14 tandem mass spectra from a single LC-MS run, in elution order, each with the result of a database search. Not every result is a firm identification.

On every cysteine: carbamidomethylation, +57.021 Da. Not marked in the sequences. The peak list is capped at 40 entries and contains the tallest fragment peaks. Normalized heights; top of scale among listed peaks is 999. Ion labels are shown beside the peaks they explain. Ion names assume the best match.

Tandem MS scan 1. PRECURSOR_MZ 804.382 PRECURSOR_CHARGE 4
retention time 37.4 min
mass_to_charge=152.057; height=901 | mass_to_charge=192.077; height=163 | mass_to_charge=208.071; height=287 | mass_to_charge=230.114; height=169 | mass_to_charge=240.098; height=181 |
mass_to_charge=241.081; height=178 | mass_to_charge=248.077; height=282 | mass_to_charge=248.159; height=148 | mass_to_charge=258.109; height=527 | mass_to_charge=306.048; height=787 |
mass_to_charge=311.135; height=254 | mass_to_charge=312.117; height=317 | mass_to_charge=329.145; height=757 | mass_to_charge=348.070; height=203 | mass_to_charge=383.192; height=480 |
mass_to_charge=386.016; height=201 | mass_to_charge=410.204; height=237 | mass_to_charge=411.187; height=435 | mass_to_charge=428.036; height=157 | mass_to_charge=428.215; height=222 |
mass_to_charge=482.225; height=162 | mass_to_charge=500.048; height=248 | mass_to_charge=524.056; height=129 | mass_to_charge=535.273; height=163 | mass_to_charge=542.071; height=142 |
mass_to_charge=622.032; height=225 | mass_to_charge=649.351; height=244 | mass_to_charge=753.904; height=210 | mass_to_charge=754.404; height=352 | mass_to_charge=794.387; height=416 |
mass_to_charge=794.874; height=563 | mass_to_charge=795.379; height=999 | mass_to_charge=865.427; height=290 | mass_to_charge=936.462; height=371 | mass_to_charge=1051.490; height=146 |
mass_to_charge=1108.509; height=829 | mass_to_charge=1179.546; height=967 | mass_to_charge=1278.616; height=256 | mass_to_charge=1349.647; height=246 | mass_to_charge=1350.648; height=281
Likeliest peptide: none found
A peptide near this m/z would explain some peaks: QEAVAGDAAGTTTGETK [z=2] - 248.159 is y2; 258.109 is b2; 329.145 is b3; 428.215 is b4; 535.273 is y5; 794.387 is y8; 865.427 is y9; 936.462 is y10; 1051.490 is y11; 1108.509 is y12; 1179.546 is y13; 1278.616 is y14; 1349.647 is y15

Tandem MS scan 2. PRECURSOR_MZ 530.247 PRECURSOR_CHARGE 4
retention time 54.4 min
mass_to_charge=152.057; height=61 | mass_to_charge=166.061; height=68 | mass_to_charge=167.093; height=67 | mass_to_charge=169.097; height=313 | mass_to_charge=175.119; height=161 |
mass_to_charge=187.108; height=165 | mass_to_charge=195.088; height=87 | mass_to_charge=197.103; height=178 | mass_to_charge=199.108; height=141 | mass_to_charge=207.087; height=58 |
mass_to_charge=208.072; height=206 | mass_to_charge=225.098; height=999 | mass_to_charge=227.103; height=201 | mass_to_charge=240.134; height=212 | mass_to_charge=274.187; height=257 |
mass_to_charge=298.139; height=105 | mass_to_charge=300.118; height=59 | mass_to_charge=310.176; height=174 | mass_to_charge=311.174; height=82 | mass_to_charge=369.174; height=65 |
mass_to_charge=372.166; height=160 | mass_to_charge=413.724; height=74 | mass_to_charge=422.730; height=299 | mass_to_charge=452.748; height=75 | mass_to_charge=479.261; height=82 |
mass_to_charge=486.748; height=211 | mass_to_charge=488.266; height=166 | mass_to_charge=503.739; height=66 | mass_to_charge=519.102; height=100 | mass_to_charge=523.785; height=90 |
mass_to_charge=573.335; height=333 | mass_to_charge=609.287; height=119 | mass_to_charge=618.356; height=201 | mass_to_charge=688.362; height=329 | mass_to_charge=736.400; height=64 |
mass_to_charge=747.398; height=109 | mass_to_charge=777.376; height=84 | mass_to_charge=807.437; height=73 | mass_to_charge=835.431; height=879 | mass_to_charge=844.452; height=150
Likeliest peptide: unidentified

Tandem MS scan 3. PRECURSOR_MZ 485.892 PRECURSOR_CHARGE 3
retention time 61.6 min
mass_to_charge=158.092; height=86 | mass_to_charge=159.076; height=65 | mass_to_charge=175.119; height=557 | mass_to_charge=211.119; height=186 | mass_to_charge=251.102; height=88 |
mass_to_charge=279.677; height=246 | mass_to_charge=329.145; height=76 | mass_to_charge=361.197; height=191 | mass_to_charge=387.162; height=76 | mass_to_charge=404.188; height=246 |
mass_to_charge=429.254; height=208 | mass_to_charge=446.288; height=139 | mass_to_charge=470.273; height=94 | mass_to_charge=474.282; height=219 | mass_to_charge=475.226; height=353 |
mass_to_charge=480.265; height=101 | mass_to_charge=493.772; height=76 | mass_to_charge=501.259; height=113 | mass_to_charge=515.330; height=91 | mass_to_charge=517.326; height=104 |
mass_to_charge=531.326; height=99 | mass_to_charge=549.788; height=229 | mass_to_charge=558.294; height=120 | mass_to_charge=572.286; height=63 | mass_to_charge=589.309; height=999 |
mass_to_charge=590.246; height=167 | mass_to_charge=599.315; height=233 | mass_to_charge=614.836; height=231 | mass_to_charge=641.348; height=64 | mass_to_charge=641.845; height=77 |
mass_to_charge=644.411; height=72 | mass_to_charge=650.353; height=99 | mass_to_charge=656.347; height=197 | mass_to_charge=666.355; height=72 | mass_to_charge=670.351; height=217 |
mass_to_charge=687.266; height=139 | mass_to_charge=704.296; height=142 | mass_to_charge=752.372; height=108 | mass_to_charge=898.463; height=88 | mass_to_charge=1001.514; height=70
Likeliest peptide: no confident match

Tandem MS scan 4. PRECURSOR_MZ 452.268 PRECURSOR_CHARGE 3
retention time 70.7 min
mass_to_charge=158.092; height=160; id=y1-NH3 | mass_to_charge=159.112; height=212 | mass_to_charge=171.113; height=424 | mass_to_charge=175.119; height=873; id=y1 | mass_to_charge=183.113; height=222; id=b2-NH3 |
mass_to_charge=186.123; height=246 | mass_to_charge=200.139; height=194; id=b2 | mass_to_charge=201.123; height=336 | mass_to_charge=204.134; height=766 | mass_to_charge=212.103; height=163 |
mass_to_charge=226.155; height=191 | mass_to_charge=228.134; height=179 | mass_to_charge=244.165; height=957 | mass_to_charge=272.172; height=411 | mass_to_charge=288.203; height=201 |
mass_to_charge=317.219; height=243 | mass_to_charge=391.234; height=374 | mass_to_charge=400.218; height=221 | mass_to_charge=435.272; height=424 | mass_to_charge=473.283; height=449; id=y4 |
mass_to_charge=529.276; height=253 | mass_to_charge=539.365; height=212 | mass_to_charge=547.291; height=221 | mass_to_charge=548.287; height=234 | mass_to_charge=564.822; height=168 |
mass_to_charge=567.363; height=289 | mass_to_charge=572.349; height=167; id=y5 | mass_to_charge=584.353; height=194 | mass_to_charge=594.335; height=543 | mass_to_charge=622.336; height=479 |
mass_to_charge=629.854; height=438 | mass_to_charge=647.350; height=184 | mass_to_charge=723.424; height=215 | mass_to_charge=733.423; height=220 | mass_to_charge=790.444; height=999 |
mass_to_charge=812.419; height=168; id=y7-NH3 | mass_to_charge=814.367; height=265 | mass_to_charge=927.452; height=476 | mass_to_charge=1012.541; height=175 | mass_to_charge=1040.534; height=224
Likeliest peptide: AKNVLEQVNLAR, moderate

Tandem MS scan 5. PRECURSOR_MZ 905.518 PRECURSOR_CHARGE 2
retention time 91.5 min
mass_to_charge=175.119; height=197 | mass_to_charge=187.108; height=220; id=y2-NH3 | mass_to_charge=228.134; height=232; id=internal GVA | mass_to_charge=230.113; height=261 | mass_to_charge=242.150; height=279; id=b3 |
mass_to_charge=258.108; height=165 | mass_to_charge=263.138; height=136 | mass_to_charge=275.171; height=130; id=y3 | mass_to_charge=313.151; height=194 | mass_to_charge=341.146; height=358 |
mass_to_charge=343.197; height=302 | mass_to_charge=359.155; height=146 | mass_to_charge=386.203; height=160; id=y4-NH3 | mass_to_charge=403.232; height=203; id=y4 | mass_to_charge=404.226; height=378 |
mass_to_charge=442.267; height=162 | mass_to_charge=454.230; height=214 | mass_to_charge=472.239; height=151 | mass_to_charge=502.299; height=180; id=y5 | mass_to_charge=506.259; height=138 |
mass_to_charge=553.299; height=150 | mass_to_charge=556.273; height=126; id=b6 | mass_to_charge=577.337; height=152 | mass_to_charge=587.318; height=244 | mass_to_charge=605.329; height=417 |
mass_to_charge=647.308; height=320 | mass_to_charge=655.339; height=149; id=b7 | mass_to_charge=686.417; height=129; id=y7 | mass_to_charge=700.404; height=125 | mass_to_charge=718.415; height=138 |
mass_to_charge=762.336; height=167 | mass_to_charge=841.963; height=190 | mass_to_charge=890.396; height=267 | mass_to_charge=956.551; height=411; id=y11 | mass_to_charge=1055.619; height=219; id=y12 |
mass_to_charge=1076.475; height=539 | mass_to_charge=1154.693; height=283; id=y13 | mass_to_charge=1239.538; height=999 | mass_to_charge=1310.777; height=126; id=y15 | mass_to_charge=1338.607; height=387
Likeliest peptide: AAVQEGVVVGGGVALVQAGK picked at isotope +1, strong
Likely co-fragmented peptide: ETGALVYWQDAGDSAAR [z=2] - 175.119 is y1; 359.155 is b4; 404.226 is y4; 472.239 is b5; 647.308 is y7; 762.336 is y8; 890.396 is y9; 1076.475 is y10; 1239.538 is y11; 1338.607 is y12

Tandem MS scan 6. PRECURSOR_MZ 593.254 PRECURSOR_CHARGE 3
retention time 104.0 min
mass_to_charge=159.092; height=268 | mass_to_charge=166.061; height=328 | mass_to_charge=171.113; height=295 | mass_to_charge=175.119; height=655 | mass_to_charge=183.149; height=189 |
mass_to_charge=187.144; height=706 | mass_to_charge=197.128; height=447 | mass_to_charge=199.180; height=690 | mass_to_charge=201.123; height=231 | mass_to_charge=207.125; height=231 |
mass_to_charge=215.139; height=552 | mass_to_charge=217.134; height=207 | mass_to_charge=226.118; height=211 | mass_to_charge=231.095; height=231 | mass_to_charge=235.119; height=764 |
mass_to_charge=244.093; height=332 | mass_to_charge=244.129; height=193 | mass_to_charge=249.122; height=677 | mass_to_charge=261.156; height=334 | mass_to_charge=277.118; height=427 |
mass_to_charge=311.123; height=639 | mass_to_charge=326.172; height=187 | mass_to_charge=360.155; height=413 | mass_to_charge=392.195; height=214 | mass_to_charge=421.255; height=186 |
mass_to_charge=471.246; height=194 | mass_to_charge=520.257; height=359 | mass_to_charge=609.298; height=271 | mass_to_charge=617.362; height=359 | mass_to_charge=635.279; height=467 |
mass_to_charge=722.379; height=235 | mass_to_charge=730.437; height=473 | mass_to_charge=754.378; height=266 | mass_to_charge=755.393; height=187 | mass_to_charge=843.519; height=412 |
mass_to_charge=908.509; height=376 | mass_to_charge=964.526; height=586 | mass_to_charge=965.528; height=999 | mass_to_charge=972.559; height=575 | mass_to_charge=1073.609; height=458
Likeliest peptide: none found

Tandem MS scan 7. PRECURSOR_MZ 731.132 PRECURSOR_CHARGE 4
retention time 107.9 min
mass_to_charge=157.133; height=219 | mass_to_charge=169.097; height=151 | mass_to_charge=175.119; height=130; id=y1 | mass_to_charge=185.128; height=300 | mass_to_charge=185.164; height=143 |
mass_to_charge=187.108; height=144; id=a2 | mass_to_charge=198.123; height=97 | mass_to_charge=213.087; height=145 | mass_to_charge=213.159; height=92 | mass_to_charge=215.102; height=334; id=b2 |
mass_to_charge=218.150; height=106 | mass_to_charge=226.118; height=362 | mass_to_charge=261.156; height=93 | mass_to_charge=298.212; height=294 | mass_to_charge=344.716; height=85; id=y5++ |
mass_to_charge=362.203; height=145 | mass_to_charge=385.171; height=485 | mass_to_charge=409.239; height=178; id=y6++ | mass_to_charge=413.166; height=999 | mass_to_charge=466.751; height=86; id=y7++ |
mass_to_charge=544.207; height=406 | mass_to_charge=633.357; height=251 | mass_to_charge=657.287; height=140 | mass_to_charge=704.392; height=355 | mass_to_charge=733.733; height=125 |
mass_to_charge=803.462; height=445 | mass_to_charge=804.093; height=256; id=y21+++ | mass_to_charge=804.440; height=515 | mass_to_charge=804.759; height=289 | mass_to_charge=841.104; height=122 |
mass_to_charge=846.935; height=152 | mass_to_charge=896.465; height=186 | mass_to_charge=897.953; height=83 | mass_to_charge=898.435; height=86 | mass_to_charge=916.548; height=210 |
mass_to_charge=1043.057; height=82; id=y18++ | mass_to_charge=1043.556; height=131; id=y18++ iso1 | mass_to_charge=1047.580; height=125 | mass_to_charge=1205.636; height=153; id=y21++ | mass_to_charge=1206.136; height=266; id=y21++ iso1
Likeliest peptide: VDAPQPDIGPDKSLLLVDDDEPFLRR picked at isotope +1, strong

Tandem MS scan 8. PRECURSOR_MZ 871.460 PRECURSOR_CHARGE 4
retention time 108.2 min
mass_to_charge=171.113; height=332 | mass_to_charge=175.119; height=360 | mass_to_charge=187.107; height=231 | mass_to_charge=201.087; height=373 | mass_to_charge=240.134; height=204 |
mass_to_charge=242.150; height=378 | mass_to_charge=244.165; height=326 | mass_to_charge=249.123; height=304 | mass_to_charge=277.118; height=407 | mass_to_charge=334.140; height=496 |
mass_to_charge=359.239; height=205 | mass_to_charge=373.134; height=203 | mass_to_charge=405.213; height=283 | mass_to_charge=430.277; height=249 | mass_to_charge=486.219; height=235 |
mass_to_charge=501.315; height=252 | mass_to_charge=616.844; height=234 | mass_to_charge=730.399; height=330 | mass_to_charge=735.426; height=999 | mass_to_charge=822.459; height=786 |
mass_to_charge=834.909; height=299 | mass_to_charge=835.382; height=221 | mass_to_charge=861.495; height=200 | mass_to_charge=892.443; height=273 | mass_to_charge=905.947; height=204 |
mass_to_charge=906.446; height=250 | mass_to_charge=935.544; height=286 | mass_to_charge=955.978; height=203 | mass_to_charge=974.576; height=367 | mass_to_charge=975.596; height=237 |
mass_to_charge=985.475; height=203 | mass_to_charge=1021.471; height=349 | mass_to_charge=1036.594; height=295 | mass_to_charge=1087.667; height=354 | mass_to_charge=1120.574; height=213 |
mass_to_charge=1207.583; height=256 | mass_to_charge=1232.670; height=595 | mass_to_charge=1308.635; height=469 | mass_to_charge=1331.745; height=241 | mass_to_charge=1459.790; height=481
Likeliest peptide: unidentified
A peptide near this m/z would explain some peaks: AVALGAQHILLGDAEIVAAGGQENM(+15.99)TLSPHAAALR [z=4] - 171.113 is b2; 175.119 is y1; 242.150 is b3; 359.239 is y3; 430.277 is y4; 501.315 is y5; 735.426 is y7; 822.459 is y8; 861.495 is b9; 935.544 is y9; 974.576 is b10; 1036.594 is y10; 1087.667 is b11; 1459.790 is b15

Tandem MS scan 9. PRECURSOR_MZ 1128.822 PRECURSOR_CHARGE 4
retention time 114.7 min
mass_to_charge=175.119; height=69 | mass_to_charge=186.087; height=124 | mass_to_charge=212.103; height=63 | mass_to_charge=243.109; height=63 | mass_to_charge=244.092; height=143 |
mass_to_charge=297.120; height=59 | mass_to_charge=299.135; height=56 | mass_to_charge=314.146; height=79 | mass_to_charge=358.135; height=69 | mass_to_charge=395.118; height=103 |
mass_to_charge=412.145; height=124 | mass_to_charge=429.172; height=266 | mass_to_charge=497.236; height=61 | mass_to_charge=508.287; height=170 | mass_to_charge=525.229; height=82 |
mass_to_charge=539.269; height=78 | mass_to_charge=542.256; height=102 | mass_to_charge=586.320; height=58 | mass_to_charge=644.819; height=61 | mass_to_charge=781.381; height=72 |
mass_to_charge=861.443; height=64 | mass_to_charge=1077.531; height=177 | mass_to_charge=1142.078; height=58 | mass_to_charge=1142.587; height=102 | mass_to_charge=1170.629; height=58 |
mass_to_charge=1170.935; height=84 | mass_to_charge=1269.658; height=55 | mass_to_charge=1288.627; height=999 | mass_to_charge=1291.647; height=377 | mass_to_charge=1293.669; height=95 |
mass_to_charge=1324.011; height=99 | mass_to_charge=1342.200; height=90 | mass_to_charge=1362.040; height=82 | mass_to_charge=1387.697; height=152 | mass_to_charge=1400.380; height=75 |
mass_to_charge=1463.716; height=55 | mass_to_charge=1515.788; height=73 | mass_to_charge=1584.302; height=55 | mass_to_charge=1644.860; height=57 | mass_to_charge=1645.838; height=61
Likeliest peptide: no confident match

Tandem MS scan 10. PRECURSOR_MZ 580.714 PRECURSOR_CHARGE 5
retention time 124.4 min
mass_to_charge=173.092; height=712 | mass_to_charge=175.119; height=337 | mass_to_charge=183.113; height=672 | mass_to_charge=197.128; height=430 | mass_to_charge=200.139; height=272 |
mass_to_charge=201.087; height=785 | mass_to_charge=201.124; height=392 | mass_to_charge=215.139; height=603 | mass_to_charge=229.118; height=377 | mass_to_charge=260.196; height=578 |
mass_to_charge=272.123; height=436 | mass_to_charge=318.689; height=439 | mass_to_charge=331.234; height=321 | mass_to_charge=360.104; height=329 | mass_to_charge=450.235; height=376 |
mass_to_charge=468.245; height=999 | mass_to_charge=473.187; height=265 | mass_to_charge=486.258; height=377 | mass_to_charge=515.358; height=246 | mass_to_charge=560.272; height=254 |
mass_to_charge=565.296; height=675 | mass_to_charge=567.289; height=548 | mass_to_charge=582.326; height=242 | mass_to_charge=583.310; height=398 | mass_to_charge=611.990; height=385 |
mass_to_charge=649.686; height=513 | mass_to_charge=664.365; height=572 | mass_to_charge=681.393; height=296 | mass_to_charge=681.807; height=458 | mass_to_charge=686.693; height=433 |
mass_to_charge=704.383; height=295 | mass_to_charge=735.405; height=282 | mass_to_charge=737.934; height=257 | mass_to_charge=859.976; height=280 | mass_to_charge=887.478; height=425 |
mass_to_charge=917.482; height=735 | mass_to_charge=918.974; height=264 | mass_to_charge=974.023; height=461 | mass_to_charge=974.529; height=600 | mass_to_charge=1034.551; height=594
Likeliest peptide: not identified

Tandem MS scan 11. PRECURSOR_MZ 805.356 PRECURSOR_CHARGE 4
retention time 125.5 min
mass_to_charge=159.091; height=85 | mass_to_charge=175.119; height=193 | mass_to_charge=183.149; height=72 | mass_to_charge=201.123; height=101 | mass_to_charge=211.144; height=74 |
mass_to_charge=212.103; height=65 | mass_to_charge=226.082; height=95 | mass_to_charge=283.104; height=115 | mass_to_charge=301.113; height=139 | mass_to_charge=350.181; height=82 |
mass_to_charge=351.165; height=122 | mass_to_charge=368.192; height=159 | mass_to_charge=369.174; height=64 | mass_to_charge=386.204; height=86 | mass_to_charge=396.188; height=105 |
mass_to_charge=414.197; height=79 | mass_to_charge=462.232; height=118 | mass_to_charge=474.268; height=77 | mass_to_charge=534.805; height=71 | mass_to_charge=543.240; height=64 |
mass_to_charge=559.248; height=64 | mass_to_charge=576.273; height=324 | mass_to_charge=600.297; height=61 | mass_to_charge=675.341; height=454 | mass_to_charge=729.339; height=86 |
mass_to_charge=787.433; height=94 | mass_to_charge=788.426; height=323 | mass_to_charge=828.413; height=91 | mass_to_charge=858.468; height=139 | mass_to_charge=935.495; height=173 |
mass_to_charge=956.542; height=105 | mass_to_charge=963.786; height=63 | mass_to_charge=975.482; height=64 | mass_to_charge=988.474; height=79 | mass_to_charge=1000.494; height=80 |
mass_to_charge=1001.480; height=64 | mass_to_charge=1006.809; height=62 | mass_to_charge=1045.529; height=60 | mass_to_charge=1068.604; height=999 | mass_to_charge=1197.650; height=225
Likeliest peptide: unidentified
A peptide near this m/z would explain some peaks: ENGLEPLAEAILADR [z=2] - 175.119 is y1; 301.113 is b3; 414.197 is b4; 474.268 is y4; 543.240 is b5; 787.433 is y7; 858.468 is y8; 1068.604 is y10; 1197.650 is y11

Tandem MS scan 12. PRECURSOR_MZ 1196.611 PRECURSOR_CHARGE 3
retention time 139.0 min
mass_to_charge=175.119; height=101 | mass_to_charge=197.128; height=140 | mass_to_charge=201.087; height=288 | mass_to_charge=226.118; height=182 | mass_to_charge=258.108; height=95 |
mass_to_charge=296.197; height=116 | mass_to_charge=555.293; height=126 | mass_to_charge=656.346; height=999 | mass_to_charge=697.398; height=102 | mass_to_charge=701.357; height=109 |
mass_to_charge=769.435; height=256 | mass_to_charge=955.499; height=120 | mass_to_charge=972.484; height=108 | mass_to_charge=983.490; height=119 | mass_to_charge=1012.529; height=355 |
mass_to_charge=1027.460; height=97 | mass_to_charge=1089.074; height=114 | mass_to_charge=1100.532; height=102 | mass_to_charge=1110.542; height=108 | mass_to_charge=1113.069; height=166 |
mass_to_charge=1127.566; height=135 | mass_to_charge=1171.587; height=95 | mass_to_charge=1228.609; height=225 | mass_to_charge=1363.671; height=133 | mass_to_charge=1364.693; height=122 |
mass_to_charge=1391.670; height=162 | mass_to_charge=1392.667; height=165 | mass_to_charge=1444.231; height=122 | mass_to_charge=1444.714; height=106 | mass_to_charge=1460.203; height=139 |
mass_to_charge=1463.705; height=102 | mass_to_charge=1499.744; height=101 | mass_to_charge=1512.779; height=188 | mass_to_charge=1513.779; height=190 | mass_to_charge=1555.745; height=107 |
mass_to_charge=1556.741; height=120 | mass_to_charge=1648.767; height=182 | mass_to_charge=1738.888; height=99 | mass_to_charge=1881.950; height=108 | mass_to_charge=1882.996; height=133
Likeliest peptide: unidentified

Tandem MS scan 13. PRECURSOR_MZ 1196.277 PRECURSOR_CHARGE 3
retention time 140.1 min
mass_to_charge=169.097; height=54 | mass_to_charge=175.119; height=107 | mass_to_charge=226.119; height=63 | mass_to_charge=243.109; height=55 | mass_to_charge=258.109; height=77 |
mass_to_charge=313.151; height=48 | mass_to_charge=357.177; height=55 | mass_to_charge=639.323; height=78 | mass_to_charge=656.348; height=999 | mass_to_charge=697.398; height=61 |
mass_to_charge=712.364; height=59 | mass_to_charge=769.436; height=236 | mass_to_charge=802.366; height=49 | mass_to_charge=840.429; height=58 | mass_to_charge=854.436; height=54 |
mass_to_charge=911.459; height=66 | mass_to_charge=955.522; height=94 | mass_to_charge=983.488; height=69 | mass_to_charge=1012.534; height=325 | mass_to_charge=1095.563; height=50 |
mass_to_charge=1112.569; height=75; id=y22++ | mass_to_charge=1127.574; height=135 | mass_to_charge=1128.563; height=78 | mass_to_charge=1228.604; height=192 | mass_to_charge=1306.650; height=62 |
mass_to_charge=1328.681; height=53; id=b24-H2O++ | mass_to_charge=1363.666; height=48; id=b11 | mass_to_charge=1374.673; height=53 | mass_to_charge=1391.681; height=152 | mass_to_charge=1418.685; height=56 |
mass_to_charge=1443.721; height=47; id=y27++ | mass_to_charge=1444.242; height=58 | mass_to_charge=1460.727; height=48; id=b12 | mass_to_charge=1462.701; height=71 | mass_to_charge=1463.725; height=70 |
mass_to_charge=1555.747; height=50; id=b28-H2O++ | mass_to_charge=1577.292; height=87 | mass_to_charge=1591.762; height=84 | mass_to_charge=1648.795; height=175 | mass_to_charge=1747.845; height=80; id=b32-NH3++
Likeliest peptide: FPQSIQPLEWHPPGPGFPPGFRGFEDPIQAIAG, weak

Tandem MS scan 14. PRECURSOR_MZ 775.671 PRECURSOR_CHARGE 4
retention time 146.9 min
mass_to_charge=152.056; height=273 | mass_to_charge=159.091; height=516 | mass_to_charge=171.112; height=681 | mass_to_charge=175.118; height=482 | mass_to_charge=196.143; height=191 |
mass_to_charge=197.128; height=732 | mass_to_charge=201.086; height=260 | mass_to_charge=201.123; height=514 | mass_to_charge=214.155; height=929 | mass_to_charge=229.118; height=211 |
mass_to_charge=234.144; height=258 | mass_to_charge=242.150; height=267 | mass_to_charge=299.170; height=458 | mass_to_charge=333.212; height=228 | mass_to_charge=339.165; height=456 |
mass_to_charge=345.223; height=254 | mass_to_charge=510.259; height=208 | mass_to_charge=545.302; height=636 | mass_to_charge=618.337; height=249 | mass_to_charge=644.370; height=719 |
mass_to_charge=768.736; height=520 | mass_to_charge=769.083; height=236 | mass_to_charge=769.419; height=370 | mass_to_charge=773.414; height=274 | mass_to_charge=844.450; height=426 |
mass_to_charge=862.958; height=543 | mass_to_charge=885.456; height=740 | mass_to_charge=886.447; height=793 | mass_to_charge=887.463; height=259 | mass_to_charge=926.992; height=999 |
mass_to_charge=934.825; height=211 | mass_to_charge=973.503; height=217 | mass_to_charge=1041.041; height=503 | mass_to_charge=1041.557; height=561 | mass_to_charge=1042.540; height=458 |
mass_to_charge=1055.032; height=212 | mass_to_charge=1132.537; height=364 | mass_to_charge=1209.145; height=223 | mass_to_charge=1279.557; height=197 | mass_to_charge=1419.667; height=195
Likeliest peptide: unknown
A peptide near this m/z would explain some peaks: GIQAAEISAILKDQIKNFGQEAEVAEIGR [z=4] - 171.112 is b2; 175.118 is y1; 299.170 is b3; 345.223 is y3; 545.302 is y5; 644.370 is y6; 773.414 is y7; 844.450 is y8

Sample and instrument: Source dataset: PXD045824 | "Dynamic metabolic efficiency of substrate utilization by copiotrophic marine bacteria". The study covers Alteromonas macleodii and Ruegeria pomeroyi DSS-3. Proteolytic enzyme: trypsin. The instrument was Orbitrap Fusion.